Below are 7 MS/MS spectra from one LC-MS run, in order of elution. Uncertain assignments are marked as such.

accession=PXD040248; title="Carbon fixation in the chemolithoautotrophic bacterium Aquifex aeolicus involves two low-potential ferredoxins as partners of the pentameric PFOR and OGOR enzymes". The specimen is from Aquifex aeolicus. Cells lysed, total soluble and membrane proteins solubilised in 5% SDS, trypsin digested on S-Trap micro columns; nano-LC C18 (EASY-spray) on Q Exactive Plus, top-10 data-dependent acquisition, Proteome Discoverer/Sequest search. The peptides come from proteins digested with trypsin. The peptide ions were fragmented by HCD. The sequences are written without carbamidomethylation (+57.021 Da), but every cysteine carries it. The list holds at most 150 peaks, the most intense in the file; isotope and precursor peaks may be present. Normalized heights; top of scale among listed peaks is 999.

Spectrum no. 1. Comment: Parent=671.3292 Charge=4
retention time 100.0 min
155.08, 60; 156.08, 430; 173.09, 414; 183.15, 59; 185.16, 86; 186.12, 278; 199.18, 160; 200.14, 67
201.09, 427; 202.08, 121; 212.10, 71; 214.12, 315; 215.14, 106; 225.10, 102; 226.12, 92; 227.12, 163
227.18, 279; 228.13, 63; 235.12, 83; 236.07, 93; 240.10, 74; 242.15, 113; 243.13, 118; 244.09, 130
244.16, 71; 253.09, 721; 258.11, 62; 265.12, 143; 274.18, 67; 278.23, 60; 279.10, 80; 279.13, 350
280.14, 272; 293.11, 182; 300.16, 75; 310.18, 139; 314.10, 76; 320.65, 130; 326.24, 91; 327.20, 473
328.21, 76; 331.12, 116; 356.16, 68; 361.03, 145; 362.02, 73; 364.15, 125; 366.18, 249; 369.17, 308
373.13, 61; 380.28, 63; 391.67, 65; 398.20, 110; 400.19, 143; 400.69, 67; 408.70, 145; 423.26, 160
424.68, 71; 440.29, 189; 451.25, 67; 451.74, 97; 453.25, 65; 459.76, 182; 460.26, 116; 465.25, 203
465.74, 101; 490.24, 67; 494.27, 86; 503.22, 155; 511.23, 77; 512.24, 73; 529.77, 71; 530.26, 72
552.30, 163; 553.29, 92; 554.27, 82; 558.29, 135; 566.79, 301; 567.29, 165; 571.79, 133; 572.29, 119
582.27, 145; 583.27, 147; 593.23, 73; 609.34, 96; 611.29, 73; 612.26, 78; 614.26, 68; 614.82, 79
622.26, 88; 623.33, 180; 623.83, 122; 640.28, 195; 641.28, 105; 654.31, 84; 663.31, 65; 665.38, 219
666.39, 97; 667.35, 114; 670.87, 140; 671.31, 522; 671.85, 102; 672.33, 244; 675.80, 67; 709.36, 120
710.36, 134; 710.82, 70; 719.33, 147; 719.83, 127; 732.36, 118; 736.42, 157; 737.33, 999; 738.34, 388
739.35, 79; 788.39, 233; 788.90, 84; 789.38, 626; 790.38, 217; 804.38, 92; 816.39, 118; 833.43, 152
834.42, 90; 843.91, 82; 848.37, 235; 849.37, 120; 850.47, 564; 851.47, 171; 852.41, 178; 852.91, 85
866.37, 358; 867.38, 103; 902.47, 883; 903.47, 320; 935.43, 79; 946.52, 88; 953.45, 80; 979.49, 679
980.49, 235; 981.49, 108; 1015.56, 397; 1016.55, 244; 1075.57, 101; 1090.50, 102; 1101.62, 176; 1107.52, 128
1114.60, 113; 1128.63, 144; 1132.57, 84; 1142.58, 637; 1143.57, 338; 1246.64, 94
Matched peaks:
- y1, 156.08
- a2, 225.10
- y2, 227.12
- b2, 253.09
- int(LEG), 300.16
- y5++, 320.65
- int(SNE), 331.12
- y3, 356.16
- b3, 366.18
- y6++, 369.17
- b7-NH3++, 408.70
- y7-H2O++, 424.68
- int(PQNL), 453.25
- b8-NH3++, 465.25
- b8-NH3++ M+1, 465.74
- y8++, 490.24
- b4, 494.27
- y4, 503.22
- int(EPHF), 511.23
- b9-NH3++, 529.77
- y9++, 554.27
- b10-NH3++, 558.29
- b10++, 566.79
- b10++ M+1, 567.29
- b11-NH3++, 614.82
- y5-H2O, 622.26
- b11++, 623.33
- b11++ M+1, 623.83
- y5, 640.28
- y11++, 675.80
- y12-NH3++, 710.82
- y12++, 719.33
- y12++ M+1, 719.83
- y6, 737.33
- y6 M+1, 738.34
- y6 M+2, 739.35
- b14++, 788.39
- y14++, 804.38
- b7-NH3, 816.39
- b7, 833.43
- b15-NH3++, 843.91
- y7-H2O, 848.37
- y7-H2O M+1, 849.37
- b15++, 852.41
- b15++ M+1, 852.91
- y7, 866.37
- y7 M+1, 867.38
- b8, 946.52
- b9, 1075.57
- y9-NH3, 1090.50
- y9, 1107.52
- b10, 1132.57
Proposed peptide: DHLKPQNLEGISNEQIEPHFEAH 99%
Mass error: +1.6 ppm; Organism: Aquifex aeolicus

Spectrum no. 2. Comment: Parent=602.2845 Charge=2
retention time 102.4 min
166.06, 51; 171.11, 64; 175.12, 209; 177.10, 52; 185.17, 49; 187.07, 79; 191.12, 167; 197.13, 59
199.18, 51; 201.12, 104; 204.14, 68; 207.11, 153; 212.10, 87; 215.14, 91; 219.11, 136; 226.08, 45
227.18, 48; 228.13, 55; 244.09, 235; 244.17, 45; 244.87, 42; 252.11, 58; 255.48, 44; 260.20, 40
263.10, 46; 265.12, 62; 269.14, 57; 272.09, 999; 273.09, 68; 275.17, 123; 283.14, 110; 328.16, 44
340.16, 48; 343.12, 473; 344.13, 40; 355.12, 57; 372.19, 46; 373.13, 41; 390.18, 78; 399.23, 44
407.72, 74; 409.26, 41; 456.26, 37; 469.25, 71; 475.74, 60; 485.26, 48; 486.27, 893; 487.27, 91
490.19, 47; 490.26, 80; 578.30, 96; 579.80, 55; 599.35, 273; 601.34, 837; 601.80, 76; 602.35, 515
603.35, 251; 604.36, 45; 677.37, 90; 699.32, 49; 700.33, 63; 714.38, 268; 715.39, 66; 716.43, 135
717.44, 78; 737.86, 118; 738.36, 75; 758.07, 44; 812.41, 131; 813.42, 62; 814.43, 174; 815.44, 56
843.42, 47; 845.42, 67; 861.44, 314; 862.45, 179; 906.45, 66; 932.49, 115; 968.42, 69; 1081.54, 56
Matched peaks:
- int(DA), 187.07
- int(AF-CO), 191.12
- y2, 204.14
- int(PN), 212.10
- int(AF), 219.11
- a3, 244.09
- int(FD), 263.10
- b3, 272.09
- b3 M+1, 273.09
- y3, 275.17
- int(PNA), 283.14
- int(PNAG), 340.16
- b4, 343.12
- b4 M+1, 344.13
- y4-NH3, 372.19
- y5-NH3, 469.25
- y5, 486.27
- y5 M+1, 487.27
- b5, 490.19
- y6, 599.35
- y7, 714.38
- y7 M+1, 715.39
- y8, 861.44
- y8 M+1, 862.45
- y9, 932.49
Proposed peptide: [Formyl]-GDAAFDIPNAGK 90%
Mass error: -1.9 ppm; Organism: Aquifex aeolicus

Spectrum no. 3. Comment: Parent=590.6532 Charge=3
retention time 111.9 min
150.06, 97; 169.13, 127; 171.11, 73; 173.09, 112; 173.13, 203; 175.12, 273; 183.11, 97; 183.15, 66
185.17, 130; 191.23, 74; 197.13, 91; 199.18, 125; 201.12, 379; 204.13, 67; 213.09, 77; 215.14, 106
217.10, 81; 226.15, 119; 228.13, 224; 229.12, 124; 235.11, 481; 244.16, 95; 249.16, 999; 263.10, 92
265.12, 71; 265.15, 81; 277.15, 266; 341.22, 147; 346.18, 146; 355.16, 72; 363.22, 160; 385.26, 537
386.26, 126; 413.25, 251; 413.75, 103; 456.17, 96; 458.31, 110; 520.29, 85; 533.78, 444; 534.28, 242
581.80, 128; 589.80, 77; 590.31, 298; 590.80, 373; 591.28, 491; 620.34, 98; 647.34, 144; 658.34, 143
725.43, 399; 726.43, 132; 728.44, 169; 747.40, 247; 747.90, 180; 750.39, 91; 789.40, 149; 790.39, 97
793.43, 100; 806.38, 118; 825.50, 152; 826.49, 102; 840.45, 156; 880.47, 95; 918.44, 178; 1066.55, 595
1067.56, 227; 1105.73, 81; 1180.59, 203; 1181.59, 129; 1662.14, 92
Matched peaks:
- int(LS-CO), 173.13
- y1, 175.12
- int(LS-H2O), 183.11
- int(LS), 201.12
- int(DP), 213.09
- int(PK), 226.15
- int(IN), 228.13
- a2, 249.16
- b2, 277.15
- int(LIN), 341.22
- b3-H2O, 346.18
- y6++, 363.22
- y3, 385.26
- y3 M+1, 386.26
- int(NPED), 456.17
- y9++, 533.78
- y10-H2O++, 581.80
- y11++, 647.34
- y6, 725.43
- y6 M+1, 726.43
- y13++, 747.40
- y7, 840.45
- y9, 1066.55
- y9 M+1, 1067.56
- y10, 1180.59
- y10 M+1, 1181.59
Proposed peptide: YLSLINPEDPKDPIR 99%
Mass error: +1.0 ppm; Organism: Aquifex aeolicus

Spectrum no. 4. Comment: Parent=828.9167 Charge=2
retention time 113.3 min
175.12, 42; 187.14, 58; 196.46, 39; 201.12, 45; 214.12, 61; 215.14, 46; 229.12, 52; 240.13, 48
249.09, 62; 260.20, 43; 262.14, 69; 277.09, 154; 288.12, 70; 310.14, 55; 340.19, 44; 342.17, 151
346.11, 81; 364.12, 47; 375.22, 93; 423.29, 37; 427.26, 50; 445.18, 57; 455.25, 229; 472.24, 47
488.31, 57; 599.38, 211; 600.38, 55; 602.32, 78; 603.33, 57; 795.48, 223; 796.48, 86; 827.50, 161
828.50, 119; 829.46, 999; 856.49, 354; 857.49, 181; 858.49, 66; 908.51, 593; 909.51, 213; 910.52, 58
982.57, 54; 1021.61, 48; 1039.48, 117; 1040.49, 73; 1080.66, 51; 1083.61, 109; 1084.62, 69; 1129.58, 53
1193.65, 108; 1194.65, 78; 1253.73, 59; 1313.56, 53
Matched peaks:
- a2, 249.09
- y2, 260.20
- b2, 277.09
- int(PPD), 310.14
- int(PEI), 340.19
- b3-H2O, 346.11
- b3, 364.12
- b4-H2O, 445.18
- y5, 599.38
- y5 M+1, 600.38
- y8, 908.51
- y8 M+1, 909.51
- y8 M+2, 910.52
- y9, 1021.61
- y11, 1193.65
- y11 M+1, 1194.65
Proposed peptide: M[Oxidation]ESVN[Deamidated]GLPPDPEILK via the M+1 peak 70%

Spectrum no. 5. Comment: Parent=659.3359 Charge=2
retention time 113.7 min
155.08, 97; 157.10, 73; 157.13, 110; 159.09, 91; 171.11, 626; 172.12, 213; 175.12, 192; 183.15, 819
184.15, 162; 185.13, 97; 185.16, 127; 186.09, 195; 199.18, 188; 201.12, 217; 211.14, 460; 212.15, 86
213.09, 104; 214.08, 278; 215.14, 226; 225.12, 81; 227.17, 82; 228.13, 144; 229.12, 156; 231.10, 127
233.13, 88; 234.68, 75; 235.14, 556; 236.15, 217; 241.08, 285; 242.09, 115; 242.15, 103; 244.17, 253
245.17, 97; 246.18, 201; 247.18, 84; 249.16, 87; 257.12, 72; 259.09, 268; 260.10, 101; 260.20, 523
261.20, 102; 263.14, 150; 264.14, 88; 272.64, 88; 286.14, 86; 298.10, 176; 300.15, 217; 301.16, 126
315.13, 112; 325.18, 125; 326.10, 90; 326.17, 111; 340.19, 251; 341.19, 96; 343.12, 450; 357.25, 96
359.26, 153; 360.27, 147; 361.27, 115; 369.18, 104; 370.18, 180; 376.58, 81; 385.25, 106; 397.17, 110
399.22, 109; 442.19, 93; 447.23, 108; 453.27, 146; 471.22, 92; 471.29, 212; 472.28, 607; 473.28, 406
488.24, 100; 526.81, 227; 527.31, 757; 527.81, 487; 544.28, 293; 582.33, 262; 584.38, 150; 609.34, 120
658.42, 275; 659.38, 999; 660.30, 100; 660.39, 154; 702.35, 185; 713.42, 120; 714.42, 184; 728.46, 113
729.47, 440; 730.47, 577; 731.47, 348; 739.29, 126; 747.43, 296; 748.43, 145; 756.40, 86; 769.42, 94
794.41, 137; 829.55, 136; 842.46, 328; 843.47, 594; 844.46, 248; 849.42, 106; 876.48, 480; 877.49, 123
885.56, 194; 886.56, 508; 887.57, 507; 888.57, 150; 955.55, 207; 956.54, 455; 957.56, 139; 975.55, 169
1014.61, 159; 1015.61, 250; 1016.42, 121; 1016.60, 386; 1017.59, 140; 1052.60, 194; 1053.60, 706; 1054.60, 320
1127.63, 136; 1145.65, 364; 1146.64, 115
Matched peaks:
- a2, 186.09
- b2, 214.08
- y2, 260.20
- y2 M+1, 261.20
- a3, 315.13
- b3-NH3, 326.10
- b3, 343.12
- y3, 357.25
- b4, 442.19
- y5, 471.29
- y10-NH3++, 544.28
- y6, 584.38
- y7, 747.43
- y8, 876.48
- y8 M+1, 877.49
- y9, 975.55
Proposed peptide: [Formyl]-GQEVEYLGGPIK 85%
Mass error: -3.0 ppm; Organism: Aquifex aeolicus

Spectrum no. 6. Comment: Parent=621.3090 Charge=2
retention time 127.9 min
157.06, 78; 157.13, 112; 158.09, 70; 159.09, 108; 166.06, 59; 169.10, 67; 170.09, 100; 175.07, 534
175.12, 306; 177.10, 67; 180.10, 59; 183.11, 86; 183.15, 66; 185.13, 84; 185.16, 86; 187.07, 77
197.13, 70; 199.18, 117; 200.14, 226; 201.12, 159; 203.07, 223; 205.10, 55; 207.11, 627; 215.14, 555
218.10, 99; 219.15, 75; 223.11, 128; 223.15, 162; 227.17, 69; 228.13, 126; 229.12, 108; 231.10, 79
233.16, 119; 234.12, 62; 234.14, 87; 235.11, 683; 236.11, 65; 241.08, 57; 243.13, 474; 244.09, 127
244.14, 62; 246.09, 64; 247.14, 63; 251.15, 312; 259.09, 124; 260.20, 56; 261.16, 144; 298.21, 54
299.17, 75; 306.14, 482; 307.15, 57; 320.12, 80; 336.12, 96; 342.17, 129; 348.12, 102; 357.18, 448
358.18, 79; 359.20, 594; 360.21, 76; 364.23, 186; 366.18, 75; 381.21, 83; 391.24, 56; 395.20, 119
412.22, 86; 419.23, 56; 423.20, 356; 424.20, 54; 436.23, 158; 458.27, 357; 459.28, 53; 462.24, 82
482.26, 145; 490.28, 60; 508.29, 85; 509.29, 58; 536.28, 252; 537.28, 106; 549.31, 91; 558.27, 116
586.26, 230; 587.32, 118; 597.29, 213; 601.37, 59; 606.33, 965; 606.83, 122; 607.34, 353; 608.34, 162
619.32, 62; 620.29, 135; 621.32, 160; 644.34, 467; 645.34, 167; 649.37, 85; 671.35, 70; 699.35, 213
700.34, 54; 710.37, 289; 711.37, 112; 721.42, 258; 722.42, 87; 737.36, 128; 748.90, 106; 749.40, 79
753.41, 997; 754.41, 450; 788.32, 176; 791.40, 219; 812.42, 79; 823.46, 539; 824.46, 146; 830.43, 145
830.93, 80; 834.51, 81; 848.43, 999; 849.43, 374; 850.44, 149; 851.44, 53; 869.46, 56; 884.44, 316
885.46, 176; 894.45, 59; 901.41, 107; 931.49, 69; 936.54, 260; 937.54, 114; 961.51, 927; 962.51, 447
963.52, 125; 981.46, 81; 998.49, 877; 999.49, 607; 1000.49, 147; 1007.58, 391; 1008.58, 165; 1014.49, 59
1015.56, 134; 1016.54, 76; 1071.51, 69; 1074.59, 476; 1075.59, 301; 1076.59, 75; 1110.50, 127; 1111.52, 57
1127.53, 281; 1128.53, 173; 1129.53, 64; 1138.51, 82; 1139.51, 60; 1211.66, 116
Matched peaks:
- y1-NH3, 158.09
- y1, 175.12
- a2, 215.14
- b2, 243.13
- b2 M+1, 244.14
- b3, 357.18
- b3 M+1, 358.18
- y3, 436.23
- y4, 549.31
- y5, 606.33
- y5 M+1, 607.34
- y5 M+2, 608.34
- y6, 753.41
- y6 M+1, 754.41
- y7, 884.44
- y7 M+1, 885.46
- y8-NH3, 981.46
- y8, 998.49
- y8 M+1, 999.49
- y8 M+2, 1000.49
- y9-NH3, 1110.50
- y9, 1127.53
- y9 M+1, 1128.53
- y9 M+2, 1129.53
Proposed peptide: IENMFGINFR via the M+1 peak 90%
Organism: Aquifex aeolicus

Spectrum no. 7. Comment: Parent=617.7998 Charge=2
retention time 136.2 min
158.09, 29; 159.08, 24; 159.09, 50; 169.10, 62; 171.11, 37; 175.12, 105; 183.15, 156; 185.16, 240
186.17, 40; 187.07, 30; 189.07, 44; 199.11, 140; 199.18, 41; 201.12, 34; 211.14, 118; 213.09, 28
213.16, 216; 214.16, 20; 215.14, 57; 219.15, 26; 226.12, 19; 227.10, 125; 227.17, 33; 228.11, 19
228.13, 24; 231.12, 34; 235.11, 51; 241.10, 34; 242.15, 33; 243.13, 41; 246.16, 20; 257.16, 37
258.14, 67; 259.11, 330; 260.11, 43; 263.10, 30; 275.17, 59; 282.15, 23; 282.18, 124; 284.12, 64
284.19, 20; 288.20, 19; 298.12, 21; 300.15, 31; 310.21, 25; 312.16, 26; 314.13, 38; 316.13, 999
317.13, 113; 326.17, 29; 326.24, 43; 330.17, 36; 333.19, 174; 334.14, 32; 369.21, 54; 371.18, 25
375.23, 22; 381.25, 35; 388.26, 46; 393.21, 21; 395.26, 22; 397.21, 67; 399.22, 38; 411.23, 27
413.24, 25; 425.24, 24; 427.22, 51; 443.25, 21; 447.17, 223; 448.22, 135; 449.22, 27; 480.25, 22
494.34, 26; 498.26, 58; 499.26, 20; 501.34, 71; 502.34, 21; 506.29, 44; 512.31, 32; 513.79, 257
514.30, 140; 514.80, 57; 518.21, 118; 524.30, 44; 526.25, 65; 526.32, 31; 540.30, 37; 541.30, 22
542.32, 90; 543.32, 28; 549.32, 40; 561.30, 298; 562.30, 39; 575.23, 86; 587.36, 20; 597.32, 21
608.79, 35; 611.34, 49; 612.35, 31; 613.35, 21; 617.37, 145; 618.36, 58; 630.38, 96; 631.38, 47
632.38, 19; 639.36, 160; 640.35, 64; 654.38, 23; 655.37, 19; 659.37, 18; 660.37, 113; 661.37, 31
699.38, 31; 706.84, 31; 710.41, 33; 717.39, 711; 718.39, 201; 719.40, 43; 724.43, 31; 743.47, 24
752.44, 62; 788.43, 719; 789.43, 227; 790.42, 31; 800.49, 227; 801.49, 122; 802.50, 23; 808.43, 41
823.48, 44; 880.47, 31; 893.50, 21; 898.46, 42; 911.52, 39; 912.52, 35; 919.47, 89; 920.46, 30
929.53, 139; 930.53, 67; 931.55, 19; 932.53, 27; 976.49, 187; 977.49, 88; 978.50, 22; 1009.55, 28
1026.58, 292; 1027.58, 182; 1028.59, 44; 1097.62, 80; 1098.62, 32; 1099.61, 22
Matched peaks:
- y1-NH3, 158.09
- int(SA), 159.08
- y1, 175.12
- int(VL-CO), 185.16
- int(VL-CO) M+1, 186.17
- int(MG), 189.07
- int(VL), 213.16
- int(VL) M+1, 214.16
- int(AGV), 228.13
- a2, 231.12
- b2-H2O, 241.10
- y2, 246.16
- b2, 259.11
- b3-H2O, 298.12
- b3, 316.13
- b3 M+1, 317.13
- y3, 333.19
- b4, 447.17
- y4, 448.22
- y4 M+1, 449.22
- b5, 518.21
- y5, 561.30
- y5 M+1, 562.30
- b6, 575.23
- prec-H2O++, 608.79
- y6, 660.37
- y6 M+1, 661.37
- y7-H2O, 699.38
- y7, 717.39
- y7 M+1, 718.39
- y8, 788.43
- y8 M+1, 789.43
- y9, 919.47
- y10, 976.49
- y10 M+1, 977.49
- y10 M+2, 978.50
Proposed peptide: [Formyl]-VMGMAGVLDSAR 90%
Mass error: +0.4 ppm; Organism: Aquifex aeolicus